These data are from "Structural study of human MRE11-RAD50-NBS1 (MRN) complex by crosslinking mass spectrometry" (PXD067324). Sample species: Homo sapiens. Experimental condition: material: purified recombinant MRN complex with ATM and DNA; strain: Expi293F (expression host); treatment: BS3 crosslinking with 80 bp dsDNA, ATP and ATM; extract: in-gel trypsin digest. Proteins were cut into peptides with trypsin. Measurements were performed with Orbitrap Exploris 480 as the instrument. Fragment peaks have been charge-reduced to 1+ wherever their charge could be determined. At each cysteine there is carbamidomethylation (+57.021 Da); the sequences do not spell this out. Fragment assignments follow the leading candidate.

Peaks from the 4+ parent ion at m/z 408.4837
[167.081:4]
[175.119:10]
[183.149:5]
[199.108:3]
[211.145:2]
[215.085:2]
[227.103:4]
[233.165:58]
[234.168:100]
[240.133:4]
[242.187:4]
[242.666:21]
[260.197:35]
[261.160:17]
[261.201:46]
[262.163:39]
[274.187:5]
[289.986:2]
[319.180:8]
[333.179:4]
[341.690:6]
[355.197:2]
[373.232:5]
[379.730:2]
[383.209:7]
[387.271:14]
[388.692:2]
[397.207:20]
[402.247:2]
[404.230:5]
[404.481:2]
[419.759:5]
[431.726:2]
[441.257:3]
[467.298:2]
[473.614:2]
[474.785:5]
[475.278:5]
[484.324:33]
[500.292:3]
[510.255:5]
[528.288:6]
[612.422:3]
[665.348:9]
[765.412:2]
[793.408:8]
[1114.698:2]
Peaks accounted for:
mz,ion
175.119,y1
274.187,y2
387.271,y3
484.324,y4
242.666,y4++
612.422,y5
419.759,y7++
441.257,b4
528.288,b5
665.348,b6
333.179,b6++
793.408,b7
397.207,b7++
510.255,b9++
467.298,y4-NH3
474.785,y8-H2O++
475.278,y8-NH3++
388.692,b7-NH3++
500.292,a5
765.412,a7
404.230,p-NH3++++
355.197,internal PEK
404.481,p-NH3++++ isotope
Assignment: RLGNSHQPEKPLVR 99%
Modified residues: none; Chemical formula: C70H119N25O20; Calculated mass: 1629.9063 Da; Error: -0.4 ppm; Intensity explained: 33%; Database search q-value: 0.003; Neutral mass: 1629.906 Da; Cleavage: one end was not made by the enzyme; Residues whose order the peaks leave open: R1-N4, P8-E9